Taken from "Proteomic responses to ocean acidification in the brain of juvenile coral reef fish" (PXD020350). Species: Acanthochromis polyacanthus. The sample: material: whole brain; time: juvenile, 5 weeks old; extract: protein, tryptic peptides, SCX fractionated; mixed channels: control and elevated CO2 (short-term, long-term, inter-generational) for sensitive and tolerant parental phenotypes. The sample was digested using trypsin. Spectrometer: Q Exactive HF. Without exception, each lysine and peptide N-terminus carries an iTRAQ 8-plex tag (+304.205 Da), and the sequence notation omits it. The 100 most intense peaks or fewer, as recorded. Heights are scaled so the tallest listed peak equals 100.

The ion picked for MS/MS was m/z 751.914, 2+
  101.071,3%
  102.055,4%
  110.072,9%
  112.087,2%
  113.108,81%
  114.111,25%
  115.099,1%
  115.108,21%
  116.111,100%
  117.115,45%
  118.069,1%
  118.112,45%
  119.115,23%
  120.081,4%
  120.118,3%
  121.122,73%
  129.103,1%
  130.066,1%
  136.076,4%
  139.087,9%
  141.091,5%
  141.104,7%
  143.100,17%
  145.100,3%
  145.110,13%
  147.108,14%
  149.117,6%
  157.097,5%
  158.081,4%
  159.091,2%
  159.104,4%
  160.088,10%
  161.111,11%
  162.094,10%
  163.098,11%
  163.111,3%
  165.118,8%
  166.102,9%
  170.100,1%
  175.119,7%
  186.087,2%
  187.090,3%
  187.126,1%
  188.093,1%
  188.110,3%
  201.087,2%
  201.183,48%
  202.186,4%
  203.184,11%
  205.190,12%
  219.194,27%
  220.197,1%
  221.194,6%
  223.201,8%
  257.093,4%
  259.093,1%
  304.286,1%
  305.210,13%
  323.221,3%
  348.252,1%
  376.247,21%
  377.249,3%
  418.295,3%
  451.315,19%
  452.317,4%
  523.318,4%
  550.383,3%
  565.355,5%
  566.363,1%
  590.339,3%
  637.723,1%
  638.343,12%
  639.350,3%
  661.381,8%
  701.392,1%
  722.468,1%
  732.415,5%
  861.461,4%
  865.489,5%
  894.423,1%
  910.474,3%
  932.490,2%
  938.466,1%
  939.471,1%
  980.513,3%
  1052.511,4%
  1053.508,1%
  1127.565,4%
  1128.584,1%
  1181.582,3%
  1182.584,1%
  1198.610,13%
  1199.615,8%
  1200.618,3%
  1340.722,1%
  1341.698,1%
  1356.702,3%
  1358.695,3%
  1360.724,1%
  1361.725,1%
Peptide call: AFDNWNK
Confidence in the match: almost certain, 99%
Mods: only the fixed ones; Chemical formula: C55[13C]14H103N17[15N]2O18; Protein match: 6-phosphogluconate dehydrogenase, decarboxylating (A0A3Q1F210); Protein positions: 219-225; Taxon: Acanthochromis polyacanthus
Matched peaks: 116.111 is reporter; 113.108 is reporter; 121.122 is reporter; 118.112 is reporter; 117.115 is reporter; 114.111 is reporter; 119.115 is reporter; 376.247 is b1; 115.108 is reporter; 451.315 is y1; 305.210 is cleaved tag; 638.343 is b3; 865.489 is y4; 565.355 is y2; 523.318 is b2; 1127.565 is y6; 1052.511 is b6; 452.317 is y1 iso1; 639.350 is b3 iso1; 377.249 is b1 iso1; 120.118 is reporter; 980.513 is y5; 910.474 is a5; 159.091 is Imm-W; 938.466 is b5; 1053.508 is b6 iso1; 566.363 is y2 iso1; 348.252 is a1; 939.471 is b5 iso1
Probably mixed in: GEVAAEANAASADAATVK, charge 3, m/z 752.08; its peaks: 550.383 is y2; 661.381 is b4; 722.468 is y4; 732.415 is b5; 861.461 is b6; 932.490 is b7